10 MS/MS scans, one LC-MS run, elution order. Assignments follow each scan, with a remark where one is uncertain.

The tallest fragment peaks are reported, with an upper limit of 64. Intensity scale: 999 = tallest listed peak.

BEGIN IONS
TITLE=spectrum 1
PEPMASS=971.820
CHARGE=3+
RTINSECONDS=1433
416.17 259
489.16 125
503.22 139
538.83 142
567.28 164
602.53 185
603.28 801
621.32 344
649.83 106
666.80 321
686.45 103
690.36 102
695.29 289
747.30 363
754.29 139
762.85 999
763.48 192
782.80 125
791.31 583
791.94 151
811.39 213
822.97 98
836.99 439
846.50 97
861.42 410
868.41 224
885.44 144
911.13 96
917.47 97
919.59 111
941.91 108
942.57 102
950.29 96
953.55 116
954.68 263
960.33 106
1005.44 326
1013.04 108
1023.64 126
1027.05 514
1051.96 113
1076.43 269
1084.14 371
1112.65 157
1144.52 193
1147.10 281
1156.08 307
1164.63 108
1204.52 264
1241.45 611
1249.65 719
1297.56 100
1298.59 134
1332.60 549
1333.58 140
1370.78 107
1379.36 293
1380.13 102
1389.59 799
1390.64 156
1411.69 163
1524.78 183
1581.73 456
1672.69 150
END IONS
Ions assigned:
mz,ion
416.17,b(2)
503.22,b(8)^2
538.83,b(9)^2
567.28,b(10)^2
603.28,y(4)
621.32,y(11)^2
649.83,y(12)^2
666.80,b(12)^2
686.45,b(13)-H2O^2
690.36,y(5)
695.29,b(13)^2
747.30,y(6)
762.85,y(14)^2
791.31,y(15)^2
811.39,b(6)
836.99,b(16)^2
846.50,y(16)-H2O^2
861.42,y(7)
868.41,b(7)
885.44,b(17)^2
919.59,y(18)^2
941.91,b(18)^2
1005.44,b(8)
1023.64,y(20)^2
1027.05,b(20)^2
1051.96,y(21)^2
1076.43,b(9)
1084.14,b(21)^2
1112.65,b(22)^2
1144.52,y(10)
1147.10,b(23)-H2O^2
1156.08,b(23)^2
1164.63,y(23)^2
1204.52,b(11)
1241.45,y(11) or b(25)^2
1249.65,y(25)^2
1298.59,y(12)
1332.60,b(12)
1333.58,b(12) isotope
1389.59,b(13)
1390.64,b(13) isotope
1411.69,y(13)
1524.78,y(14)
1581.73,y(15)
1672.69,b(16)
Best hit: (tmt)-GEP(ox)GPQGHAGAQGP(ox)P(ox)GPP(ox)GINGSP(ox)GGK(tmt)
ID confidence: 0.70
Alternative assignments: -

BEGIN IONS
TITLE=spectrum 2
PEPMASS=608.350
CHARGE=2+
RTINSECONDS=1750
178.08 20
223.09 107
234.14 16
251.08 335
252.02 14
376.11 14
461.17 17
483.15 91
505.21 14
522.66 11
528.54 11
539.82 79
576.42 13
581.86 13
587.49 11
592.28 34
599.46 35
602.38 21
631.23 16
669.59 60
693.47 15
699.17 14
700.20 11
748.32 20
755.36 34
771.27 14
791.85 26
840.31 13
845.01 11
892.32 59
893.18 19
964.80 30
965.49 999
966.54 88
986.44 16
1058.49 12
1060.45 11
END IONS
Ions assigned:
mz,ion
223.09,a(2)
251.08,b(2)
483.15,y(6)^2
505.21,y(2)
539.82,y(7)^2
592.28,y(3)
599.46,p-H2O^2
755.36,y(4)
965.49,y(6)
966.54,y(6) isotope
Best hit: HLPIYSEK(tmt)
ID confidence: 0.99
Alternative assignments: -
Elemental formula: C54[13C]4H91N12[15N]O15; Organism: Homo sapiens

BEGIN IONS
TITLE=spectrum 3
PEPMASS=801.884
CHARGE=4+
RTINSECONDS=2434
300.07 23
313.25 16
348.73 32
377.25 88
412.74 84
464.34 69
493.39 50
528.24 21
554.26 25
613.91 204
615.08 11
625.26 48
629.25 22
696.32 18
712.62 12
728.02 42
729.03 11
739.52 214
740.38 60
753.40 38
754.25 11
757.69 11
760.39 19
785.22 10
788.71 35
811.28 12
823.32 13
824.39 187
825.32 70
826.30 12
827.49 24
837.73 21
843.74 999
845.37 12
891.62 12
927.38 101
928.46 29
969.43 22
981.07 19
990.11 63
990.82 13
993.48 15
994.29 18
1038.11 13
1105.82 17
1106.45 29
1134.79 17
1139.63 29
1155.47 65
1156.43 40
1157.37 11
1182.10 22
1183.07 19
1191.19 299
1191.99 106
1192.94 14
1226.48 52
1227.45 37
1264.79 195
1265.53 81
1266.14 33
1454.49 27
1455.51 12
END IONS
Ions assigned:
mz,ion
377.25,b(7)^2
412.74,b(8)^2
464.34,y(10)^2
528.24,y(6)
554.26,b(4)
613.91,y(13)^2
625.26,b(5)
629.25,y(7)
696.32,b(6)
753.40,b(7)
754.25,b(7) isotope
824.39,b(8)
825.32,b(8) isotope
827.49,y(18)^2
927.38,y(10)
928.46,y(10) isotope
990.11,b(20)^2
1106.45,y(23)^2
1139.63,b(23)^2
1182.10,y(25)-H2O^2
1191.19,y(25)^2
Best hit: (tmt)-GPP(ox)GAAGAP(ox)GPQGFQGP(ox)AGEP(ox)GEP(ox)GQTGPAGAR
ID confidence: 0.35
Alternative assignments: -

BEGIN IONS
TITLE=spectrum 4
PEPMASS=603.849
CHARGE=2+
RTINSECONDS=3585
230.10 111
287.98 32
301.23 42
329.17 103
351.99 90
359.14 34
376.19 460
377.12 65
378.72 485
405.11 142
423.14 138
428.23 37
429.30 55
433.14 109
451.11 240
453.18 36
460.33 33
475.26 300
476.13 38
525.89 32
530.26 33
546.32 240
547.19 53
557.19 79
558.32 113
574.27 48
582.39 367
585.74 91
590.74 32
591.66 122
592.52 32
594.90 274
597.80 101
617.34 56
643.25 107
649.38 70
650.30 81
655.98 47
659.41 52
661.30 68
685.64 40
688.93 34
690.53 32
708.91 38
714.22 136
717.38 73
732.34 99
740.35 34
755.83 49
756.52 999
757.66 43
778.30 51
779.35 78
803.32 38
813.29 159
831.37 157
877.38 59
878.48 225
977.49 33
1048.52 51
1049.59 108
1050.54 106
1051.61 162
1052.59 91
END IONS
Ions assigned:
mz,ion
287.98,b(3)
359.14,y(1)-NH3
376.19,y(1)
377.12,y(1) isotope
378.72,y(5)^2
423.14,a(4)
433.14,b(4)-H2O
451.11,b(4)
460.33,y(6)^2
475.26,y(2)
476.13,y(2) isotope
546.32,y(3)
547.19,y(3) isotope
594.90,p-H2O^2
643.25,b(6)-H2O
659.41,y(4)
661.30,b(6)
714.22,b(7)-H2O
732.34,b(7)
756.52,y(5)
757.66,y(5) isotope
813.29,b(8)-H2O
831.37,b(8)
Best hit: ETGYPLAVK(tmt)
ID confidence: 0.99
Alternative assignments: -
Elemental formula: C53[13C]4H92N11[15N]O16; Organism: Homo sapiens

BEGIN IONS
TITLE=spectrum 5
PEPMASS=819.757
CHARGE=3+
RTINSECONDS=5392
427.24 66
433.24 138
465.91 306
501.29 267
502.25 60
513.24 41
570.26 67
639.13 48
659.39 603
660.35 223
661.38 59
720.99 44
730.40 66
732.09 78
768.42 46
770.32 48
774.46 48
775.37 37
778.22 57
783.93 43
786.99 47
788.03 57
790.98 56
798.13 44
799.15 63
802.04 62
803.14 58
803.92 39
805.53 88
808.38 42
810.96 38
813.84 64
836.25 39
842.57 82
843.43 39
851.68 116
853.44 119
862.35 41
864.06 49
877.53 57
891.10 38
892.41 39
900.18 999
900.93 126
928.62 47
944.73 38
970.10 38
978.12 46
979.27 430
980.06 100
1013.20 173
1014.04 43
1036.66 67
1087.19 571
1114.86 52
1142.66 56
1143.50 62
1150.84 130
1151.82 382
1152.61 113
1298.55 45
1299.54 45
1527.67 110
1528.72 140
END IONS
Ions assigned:
mz,ion
433.24,y(2)
465.91,y(6)^2
501.29,b(3)
502.25,b(3) isotope
659.39,y(4) or b(5)
730.40,b(6)
774.46,y(5)
842.57,b(14)^2
900.18,y(14)^2 or b(15)^2
928.62,y(15)^2
979.27,y(16)^2
1013.20,b(17)^2
1036.66,y(17)^2
1527.67,b(13)
Best hit: (tmt)-GVN(deam)TGAVGSYIYDRDPEGK(tmt)
ID confidence: 0.98
Alternative assignments: -
Elemental formula: C102[13C]8H171N25[15N]2O36; Organism: Homo sapiens

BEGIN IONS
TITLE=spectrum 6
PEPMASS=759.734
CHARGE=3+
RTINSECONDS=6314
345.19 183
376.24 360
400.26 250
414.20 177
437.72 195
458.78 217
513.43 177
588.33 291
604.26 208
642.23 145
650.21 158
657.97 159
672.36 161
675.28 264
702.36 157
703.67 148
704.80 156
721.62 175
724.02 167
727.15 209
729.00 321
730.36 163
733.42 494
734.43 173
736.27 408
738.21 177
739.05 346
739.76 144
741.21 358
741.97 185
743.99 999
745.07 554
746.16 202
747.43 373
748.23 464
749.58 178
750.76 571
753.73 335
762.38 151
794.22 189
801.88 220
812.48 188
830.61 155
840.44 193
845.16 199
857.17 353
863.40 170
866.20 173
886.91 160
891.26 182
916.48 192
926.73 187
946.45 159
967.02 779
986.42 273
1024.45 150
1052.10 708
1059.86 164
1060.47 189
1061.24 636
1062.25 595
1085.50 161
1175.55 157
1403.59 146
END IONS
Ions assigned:
mz,ion
345.19,b(1)
437.72,y(7)^2
588.33,b(10)^2
604.26,b(4)
672.36,y(11)^2
675.28,b(5)
702.36,y(5)
729.00,b(13)-H2O^2
738.21,b(13)^2
753.73,p-H2O^3
762.38,b(6)
801.88,y(14)^2
863.40,b(7)
916.48,y(17)^2 or b(8)-H2O
967.02,y(18)^2
986.42,y(8)-NH3
1052.10,b(18)^2
1175.55,b(10)
1403.59,b(12)
Best hit: (tmt)-N(deam)TSAASTAQLVEATEELRR
ID confidence: 0.99
Alternative assignments: -
Elemental formula: C91[13C]4H162N27[15N]O36; Organism: Homo sapiens

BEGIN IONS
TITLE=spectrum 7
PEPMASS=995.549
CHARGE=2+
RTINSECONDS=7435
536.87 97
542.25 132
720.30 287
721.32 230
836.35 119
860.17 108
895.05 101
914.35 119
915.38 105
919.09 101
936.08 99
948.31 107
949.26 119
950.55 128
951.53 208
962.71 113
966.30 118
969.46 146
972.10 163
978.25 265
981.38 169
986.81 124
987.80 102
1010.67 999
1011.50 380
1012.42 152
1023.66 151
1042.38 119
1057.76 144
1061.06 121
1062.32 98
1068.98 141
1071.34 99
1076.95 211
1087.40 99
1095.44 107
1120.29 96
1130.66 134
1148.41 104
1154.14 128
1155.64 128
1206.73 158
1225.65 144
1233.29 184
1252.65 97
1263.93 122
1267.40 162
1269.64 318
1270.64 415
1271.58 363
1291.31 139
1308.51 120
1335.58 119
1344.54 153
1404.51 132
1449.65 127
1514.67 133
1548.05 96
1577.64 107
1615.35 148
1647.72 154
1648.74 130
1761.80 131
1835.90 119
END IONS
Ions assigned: -
Best hit: unknown

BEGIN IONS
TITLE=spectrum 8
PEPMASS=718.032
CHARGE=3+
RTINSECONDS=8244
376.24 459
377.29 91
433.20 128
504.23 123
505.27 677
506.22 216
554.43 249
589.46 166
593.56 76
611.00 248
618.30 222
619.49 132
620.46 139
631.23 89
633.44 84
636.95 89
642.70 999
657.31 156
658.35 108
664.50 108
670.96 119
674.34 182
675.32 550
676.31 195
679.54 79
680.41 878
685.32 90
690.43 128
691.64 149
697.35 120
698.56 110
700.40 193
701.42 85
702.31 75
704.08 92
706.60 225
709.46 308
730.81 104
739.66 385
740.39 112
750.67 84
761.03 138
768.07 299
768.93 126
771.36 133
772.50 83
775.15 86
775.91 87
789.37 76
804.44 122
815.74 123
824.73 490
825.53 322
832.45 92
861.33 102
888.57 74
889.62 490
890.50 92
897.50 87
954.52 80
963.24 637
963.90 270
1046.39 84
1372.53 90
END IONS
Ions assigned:
mz,ion
376.24,y(1)
377.29,y(1) isotope
505.27,y(2)
506.22,y(2) isotope
618.30,y(3)
657.31,b(7)-H2O
675.32,b(7)
676.31,b(7) isotope
739.66,y(11)^2
768.07,b(15)^2
824.73,b(16)^2
832.45,y(12)^2
861.33,y(13)^2
889.62,y(14)^2
Best hit: ETGSGGWPNGLTVDYLEK(tmt)
ID confidence: 0.99
Alternative assignments: -
Elemental formula: C93[13C]4H147N22[15N]O32; Organism: Homo sapiens

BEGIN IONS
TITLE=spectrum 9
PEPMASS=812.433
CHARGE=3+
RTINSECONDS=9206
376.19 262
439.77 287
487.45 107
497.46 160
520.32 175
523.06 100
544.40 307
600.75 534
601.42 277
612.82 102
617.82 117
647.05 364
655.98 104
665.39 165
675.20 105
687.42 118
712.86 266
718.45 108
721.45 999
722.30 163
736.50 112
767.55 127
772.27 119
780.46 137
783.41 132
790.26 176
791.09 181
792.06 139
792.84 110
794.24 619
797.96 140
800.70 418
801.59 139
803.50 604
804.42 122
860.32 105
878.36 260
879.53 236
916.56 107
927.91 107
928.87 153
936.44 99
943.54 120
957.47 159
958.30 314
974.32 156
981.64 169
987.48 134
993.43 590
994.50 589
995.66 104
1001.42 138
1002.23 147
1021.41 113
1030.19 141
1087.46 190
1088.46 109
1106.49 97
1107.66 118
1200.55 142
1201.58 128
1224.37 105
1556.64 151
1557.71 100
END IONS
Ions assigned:
mz,ion
376.19,y(1)
439.77,y(6)^2
520.32,y(3)
544.40,b(8)^2
600.75,b(9)^2
617.82,y(9)^2
655.98,b(10)-H2O^2
721.45,b(11)^2
878.36,y(6)
958.30,b(15)^2
974.32,b(7)
993.43,y(7)
1030.19,b(17)^2
1087.46,b(8)
1088.46,b(8) isotope
1106.49,y(8)
1200.55,b(9)
1201.58,b(9) isotope
1556.64,b(12)
1557.71,b(12) isotope
Best hit: (tmt)-DDVAQTDLLQIDPNFGSK(tmt) as its M+1 isotope
ID confidence: 0.85
Alternative assignments: -
Elemental formula: C101[13C]8H174N24[15N]2O36; Organism: Homo sapiens

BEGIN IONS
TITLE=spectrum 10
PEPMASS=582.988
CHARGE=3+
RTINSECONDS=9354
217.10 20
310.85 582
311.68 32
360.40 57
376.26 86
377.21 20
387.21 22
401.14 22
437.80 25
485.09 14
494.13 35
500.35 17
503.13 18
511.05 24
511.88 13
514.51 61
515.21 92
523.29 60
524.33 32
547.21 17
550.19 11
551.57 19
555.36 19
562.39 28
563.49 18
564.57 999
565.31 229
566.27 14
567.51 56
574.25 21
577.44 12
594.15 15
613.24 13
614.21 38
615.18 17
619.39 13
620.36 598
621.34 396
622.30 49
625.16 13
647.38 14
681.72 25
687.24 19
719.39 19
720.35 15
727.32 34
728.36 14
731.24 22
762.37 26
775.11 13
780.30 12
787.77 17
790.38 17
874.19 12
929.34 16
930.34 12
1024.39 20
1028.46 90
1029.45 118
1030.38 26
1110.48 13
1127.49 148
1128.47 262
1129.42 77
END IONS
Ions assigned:
mz,ion
310.85,y(3)^2
360.40,y(4)^2
376.26,y(1)
377.21,y(1) isotope
511.05,y(7)^2
515.21,b(10)^2
523.29,y(2)
564.57,b(11)^2
567.51,y(8)^2
614.21,b(6)
615.18,b(6) isotope
620.36,y(3)
727.32,b(7)
728.36,b(7) isotope
929.34,b(9)
1028.46,b(10)
1127.49,b(11)
Best hit: AQDEGLLSDVVPFK(tmt)
ID confidence: 0.99
Alternative assignments: -
Elemental formula: C76[13C]4H128N17[15N]O25; Organism: Homo sapiens

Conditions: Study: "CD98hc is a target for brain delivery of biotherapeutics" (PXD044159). Organism of origin: Homo sapiens. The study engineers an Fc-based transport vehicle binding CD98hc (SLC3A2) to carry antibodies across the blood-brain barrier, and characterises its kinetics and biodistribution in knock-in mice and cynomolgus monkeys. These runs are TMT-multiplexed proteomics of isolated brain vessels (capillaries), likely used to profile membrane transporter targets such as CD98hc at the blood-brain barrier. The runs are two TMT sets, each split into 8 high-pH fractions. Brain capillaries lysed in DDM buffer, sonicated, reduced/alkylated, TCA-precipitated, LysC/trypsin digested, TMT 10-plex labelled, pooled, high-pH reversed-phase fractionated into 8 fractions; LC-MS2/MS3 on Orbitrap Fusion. Peptides were generated by digestion with trypsin. Instrument: Orbitrap Fusion (fragmentation by CID). Fragment tolerance: 0.5 m/z.